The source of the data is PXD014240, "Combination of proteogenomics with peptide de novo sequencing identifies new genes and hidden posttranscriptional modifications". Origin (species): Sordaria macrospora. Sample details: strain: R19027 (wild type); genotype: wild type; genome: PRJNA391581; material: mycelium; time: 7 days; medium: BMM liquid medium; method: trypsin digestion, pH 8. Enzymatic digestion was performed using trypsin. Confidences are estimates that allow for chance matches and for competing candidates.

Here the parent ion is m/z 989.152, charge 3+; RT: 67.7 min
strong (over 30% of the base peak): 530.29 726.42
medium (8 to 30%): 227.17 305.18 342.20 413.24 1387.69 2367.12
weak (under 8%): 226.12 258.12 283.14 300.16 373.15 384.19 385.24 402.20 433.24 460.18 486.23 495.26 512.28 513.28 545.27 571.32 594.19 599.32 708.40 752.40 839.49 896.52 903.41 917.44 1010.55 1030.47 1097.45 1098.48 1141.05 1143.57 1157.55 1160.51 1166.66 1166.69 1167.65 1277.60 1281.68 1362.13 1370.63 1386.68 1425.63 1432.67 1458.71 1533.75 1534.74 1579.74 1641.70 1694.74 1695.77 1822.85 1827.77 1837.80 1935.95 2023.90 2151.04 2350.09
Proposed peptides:
  LIDAWSESQLKDFC[Trioxidation]DRNGIPVPQGTK - 0.90
Calculated monoisotopic mass: 2964.4287 Da
Explained intensity: 77%
Bond coverage: 18 of 25
Neutral mass: 2964.434 Da
Stretches of unproven order: S6-E7, S8-Q9, K11-D12, P20-V21, G24-K26
Fragment annotation: internal PQ = 226.12; b2 = 227.17; internal AW = 258.12; internal PQG = 283.14; internal IDA = 300.16; y3 = 305.18; b3 = 342.20; internal DAW = 373.15; internal PQGT = 384.19; a4 = 385.24; b4 = 413.24; y4 = 433.24; internal DAWS = 460.18; internal IDAW = 486.23; y5-18 = 512.28; y5 = 530.29; a5 = 571.32; b5 = 599.32; y7-18 = 708.40; y7 = 726.42; y8 = 839.49; y9 = 896.52; y10 = 1010.55; b9 = 1030.47; b10 = 1143.57; b20-17^2+ = 1160.51; y11 = 1166.66; y12 = 1281.68; b12 = 1386.68; y13 = 1432.67; b13 = 1533.75; y14 = 1579.74; y16 = 1822.85; y17 = 1935.95; y19 = 2151.04; y21-17 = 2350.09; y21 = 2367.12